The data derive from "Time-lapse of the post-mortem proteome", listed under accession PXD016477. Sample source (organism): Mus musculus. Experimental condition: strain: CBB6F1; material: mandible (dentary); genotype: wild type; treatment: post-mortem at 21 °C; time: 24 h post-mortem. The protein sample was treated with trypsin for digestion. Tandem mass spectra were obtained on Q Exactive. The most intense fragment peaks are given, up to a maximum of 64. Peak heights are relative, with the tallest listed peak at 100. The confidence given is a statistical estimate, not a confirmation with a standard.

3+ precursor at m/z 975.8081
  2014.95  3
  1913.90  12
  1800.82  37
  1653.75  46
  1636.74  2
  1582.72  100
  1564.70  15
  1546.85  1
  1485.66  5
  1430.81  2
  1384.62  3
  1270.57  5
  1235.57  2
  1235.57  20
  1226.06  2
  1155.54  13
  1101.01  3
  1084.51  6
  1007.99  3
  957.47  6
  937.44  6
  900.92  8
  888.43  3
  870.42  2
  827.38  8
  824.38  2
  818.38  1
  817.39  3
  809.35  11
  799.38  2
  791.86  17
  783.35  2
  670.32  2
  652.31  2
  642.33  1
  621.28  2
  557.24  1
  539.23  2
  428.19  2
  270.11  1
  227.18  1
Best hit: LLTQPGDWTLFAPTNDAFKGMTSEER
Est. probability: 99%
Chemical formula: C130H197N33O42S
Precursor mass error: +0.3 ppm
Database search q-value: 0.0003
From protein: Periostin (Postn, Q62009)
Taxon: Mus musculus
Observed mass: 2924.402 Da
Peptide ends: one end was not made by the enzyme
Fragment annotation: 227.18: b2, 270.11: int PGD, 557.24: int PGDWT, 621.28: y5, 670.32: int PGDWTL, 783.35: y14-17^2, 791.86: y14^2, 809.35: y7, 818.38: y15-18^2, 827.38: y15^2, 900.92: y16^2, 937.44: y8, 957.47: y17^2, 1007.99: y18^2, 1084.51: y9, 1101.01: y19^2, 1155.54: y10, 1235.57: y22^2, 1270.57: y11, 1384.62: y12, 1485.66: y13, 1564.70: y14-18, 1582.72: y14, 1636.74: y15-17, 1653.75: y15, 1800.82: y16, 1913.90: y17, 2014.95: y18